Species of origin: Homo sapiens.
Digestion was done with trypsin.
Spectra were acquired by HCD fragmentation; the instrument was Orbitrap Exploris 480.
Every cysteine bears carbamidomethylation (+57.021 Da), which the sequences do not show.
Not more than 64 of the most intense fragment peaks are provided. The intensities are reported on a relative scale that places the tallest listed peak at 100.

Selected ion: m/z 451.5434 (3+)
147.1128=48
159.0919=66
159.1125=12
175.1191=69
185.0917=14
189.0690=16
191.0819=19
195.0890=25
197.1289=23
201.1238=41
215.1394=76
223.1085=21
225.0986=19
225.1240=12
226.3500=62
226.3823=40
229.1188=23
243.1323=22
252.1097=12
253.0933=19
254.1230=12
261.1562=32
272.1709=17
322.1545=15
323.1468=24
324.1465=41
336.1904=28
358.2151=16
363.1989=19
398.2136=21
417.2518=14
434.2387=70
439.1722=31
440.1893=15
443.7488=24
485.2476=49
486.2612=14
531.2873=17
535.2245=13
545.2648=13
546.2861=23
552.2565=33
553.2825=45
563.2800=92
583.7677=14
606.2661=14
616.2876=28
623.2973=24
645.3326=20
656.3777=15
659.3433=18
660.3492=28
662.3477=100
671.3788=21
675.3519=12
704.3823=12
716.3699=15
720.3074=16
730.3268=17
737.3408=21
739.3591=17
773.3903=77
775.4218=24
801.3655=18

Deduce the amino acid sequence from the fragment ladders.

A neutral mass of 1351.608 Da follows from the precursor at m/z 451.5434 with charge 3+.

y ladder as read from the C-terminus, with water plus a proton (19.018) as the base:
y1 147.1128: +128.0950 = K
y2 261.1562: +114.0434 = N
y3 398.2136: +137.0574 = H
y4 485.2476: +87.0340 = S
y5 616.2876: +131.0400 = M
y6 730.3268: +114.0392 = N
y7 801.3655: +71.0387 = A
Going from the last y ion to the whole peptide (MH+): 551.25 = residues not identified by this step

b ladder (N-terminus first), start = proton (1.007):
b2 324.1465: +323.1392 = a gap that may be H + W (this step gives no order)
b3 439.1722: +115.0257 = D
b4 552.2565: +113.0843 = L/I
b5 623.2973: +71.0408 = A
b6 737.3408: +114.0435 = N

Combined: <323.1392>DLANMSHNK. These steps give only the mass of each gap. Read L as L or I.

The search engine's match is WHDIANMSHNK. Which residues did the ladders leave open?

WH weighs 323.138, for the gap of 323.1392.
Its calculated mass is 1351.609 Da, and the precursor gives 1351.608.

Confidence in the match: 0.99
Ions assigned: 147.1128 -> y1, 159.0919 -> imm W, 261.1562 -> y2, 324.1465 -> b2, 398.2136 -> y3, 439.1722 -> b3, 485.2476 -> y4, 552.2565 -> b4, 583.7677 -> y10^2, 616.2876 -> y5, 623.2973 -> b5, 720.3074 -> b6-NH3, 730.3268 -> y6, 737.3408 -> b6, 801.3655 -> y7